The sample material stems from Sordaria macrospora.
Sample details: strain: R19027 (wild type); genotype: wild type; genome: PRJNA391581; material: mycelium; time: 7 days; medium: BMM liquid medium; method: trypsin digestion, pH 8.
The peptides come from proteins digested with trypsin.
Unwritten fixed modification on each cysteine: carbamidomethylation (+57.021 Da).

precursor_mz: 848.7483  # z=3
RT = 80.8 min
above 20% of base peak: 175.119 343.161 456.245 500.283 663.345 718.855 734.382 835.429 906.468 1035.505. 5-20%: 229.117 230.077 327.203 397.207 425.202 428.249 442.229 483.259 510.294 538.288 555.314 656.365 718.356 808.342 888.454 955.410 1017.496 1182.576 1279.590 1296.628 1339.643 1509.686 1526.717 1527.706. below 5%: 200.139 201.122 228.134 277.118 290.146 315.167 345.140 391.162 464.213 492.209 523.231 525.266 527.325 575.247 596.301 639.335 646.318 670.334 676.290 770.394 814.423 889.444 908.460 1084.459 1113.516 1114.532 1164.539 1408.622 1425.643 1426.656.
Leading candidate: IDNLVTSAGFTENFEATAYPIDR (99%)
Modifications: none
Chemical formula: C113H170N28O39
Calculated mass: 2543.2180 Da
Precursor error: +2.0 ppm
Backbone bonds with an ion: 17 of 22
From protein: D-arabinitol 2-dehydrogenase (SMACR_05025, A0A8S9A5H9)
Location: 186-208
Precursor neutral mass: 2543.223 Da
Order not shown by the fragments: I1-D2, S7-A8, G9-F10, T11-E12, P20-I21
Peak identities:
  500.283 y4
  906.468 y8
  663.345 y5
  835.429 y7
  1035.505 y9
  734.382 y6
  343.161 b3
  175.119 y1
  456.245 b4
  1182.576 y10
  428.249 a4
  442.229 DNLV internal
  1296.628 y11
  555.314 b5
  1017.496 y9-H2O
  483.259 y4-NH3
  327.203 NLV internal
  229.117 b2
  888.454 y8-H2O
  230.077 DN internal
  1509.686 y13-NH3
  1526.717 y13
  656.365 b6
  538.288 b5-NH3
  1279.590 y11-NH3
  345.140 TEN internal
  228.134 NL internal
  315.167 a3
  200.139 NL-CO internal
  277.118 FE internal
  290.146 y2
  814.423 b8
  646.318 y5-NH3
  492.209 FTEN internal
  391.162 ENF internal
  201.122 a2
  639.335 b6-NH3
  889.444 y8-NH3